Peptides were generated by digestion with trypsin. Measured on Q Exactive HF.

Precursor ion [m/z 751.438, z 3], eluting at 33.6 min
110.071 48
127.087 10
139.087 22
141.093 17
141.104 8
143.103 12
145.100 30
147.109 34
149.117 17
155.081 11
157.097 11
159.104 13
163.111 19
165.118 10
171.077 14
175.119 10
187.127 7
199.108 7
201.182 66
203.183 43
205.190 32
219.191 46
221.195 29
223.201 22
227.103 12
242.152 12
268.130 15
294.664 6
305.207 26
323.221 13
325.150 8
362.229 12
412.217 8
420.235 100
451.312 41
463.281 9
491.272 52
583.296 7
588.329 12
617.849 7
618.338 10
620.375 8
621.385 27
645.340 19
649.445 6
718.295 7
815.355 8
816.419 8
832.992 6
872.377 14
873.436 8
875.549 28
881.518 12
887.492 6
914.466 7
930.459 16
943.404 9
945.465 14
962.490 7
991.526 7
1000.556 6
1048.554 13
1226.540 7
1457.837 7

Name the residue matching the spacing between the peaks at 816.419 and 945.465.
The spacing of 129.046 matches glutamate (E), whose residue mass is 129.043.

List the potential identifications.
[iTRAQ8plex]-DAPPMEK[iTRAQ8plex]PEVVK[iTRAQ8plex], 99%

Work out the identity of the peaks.
451.312: y1
649.445: y3
875.549: y5
832.992: y9(2+)
881.518: y10(2+)
420.235: b1
491.272: b2
588.329: b3
816.419: b5
945.465: b6
463.281: a2
887.492: int. PPMEK[iTRAQ8plex]

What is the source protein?
40S ribosomal protein S15 (RPS15, A0A452FSD4), residues 65 to 76.

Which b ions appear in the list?
b1, b2, b3, b5 and b6.